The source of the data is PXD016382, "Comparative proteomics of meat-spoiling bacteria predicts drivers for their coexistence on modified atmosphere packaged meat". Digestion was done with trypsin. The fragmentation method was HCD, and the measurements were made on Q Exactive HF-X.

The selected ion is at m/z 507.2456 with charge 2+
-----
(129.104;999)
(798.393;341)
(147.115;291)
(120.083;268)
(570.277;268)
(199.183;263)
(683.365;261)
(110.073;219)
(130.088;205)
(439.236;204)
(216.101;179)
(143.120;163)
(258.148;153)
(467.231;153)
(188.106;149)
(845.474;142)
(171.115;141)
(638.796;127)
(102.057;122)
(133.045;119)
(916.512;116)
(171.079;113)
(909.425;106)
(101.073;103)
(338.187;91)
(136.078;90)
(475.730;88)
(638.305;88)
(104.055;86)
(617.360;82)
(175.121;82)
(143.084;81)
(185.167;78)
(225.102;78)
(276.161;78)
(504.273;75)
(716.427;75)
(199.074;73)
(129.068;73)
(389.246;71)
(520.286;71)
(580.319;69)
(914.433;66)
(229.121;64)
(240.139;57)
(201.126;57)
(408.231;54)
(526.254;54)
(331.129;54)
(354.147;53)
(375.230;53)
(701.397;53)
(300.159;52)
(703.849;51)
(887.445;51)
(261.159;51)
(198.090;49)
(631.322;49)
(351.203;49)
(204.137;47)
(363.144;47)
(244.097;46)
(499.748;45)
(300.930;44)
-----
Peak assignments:
| m/z | ion |
|---|---|
| 104.055 | Imm-M |
| 136.078 | Imm-Y |
| 175.121 | y1 |
| 188.106 | a2 |
| 198.090 | b2-H2O |
| 199.074 | b2-NH3 |
| 216.101 | b2 |
| 331.129 | b3 |
| 338.187 | y2 |
| 439.236 | y3 |
| 570.277 | y4 |
| 683.365 | y5 |
| 798.393 | y6 |
Peptide: NTDLMTYR [99%]
PTMs: none | Elemental formula: C42H68N12O15S | Calculated monoisotopic mass: 1012.4648 Da | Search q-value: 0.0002 | Protein's organism: Brochothrix thermosphacta | Observed mass: 1012.477 Da
Probably mixed in: LSHEIC(+57.02)EQMLEK (3+, m/z 506.25): y1 147.115, b2 201.126, y2 276.161, y3 389.246, b4 467.231, y4 520.286, b5 580.319